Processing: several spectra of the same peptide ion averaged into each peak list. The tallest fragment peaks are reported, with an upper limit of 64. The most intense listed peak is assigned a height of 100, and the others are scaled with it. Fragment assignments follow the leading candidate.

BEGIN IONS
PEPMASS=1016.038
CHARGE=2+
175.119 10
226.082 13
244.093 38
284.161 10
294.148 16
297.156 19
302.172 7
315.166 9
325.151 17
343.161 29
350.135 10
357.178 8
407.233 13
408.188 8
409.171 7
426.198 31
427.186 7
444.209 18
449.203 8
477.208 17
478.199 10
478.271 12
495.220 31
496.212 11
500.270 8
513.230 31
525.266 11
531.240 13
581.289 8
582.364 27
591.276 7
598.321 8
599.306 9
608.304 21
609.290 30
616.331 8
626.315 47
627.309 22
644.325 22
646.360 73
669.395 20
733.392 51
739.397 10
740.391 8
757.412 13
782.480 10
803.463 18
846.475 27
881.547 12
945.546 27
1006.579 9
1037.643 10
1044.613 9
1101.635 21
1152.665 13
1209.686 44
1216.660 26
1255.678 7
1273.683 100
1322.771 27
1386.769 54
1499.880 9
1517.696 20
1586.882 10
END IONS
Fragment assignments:
m/z 294.148: y2 +M[+15.9949]K
m/z 407.233: y3 +L
m/z 478.271: y4 +A
m/z 646.360: y6 +PA
m/z 733.392: y7 +S
m/z 846.475: y8 +L
m/z 945.546: y9 +V
m/z 1044.613: y10 +V
m/z 1101.635: y11 +G
m/z 1216.660: y12 +N[+0.9840]
m/z 1273.683: y13 +G
m/z 1386.769: y14 +I
m/z 1586.882: y16 +SI
m/z 582.364: y6-CH4SO
m/z 669.395: y7-CH4SO
m/z 782.480: y8-CH4SO
m/z 881.547: y9-CH4SO
m/z 1037.643: y11-CH4SO
m/z 1152.665: y12-CH4SO
m/z 1209.686: y13-CH4SO
m/z 1255.678: y13-H2O
m/z 1322.771: y14-CH4SO
m/z 427.186: b4-H2O
m/z 284.161: TSI-H2O internal
m/z 302.172: TSI internal
m/z 343.161: IGN[+0.9840]G internal
Candidates:
* EN[+0.9840]VTSIIGN[+0.9840]GVVLSPAALM[+15.9949]K, 99%
Mods: deamidation on N2, deamidation on N9 and oxidation on M19; Elemental formula: C88H151N21O31S; Calculated mass: 2030.0606 Da; Bonds covered: 13 of 19; Order not fixed by the main ion series: E1-T4, S5-I6, P15-A16, M19-K20

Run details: The sample was prepared from Escherichia coli. For these spectra the fragmentation method was HCD.